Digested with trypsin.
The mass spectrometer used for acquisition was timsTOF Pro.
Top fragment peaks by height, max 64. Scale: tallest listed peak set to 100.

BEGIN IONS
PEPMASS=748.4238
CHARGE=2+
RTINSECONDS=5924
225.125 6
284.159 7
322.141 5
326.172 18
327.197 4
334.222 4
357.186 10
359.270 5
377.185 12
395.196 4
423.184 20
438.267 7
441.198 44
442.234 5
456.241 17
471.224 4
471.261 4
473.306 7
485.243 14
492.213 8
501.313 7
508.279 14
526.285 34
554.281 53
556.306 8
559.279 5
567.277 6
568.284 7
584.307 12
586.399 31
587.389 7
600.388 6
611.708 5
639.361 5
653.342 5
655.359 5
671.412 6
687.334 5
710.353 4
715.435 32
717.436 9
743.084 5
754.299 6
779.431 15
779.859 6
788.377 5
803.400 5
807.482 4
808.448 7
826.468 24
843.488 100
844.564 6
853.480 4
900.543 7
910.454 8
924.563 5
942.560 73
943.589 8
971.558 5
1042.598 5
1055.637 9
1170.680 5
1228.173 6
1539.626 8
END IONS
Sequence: [-17.0265]-QITDIVQELNVLK
Est. probability: 0.99
Modified residues: cyclisation to pyroglutamate on the N-terminus
Elemental formula: C67H114N16O22
Monoisotopic mass: 1494.8294 Da
Precursor error: +2.5 ppm
Intensity explained: 60%
Cleavages seen: 9 of 12
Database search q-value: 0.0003
Protein: C-type lectin domain family 3 member B (clec3ba, A0A8C9Y5Z9)
Protein positions: 46-58
Labelled peaks: {"y(3)": 359.270, "y(4)": 473.306, "y(5)": 586.399, "y(6)": 715.435, "y(7)": 843.488, "y(8)": 942.560, "y(9)": 1055.637, "y(10)": 1170.680, "b(2)": 225.125, "b(3)": 326.172, "b(4)": 441.198, "b(5)": 554.281, "b(6)": 653.342, "b(8)": 910.454, "y(7)-NH3": 826.468, "y(8)-H2O": 924.563, "b(4)-H2O": 423.184, "a(5)": 526.285}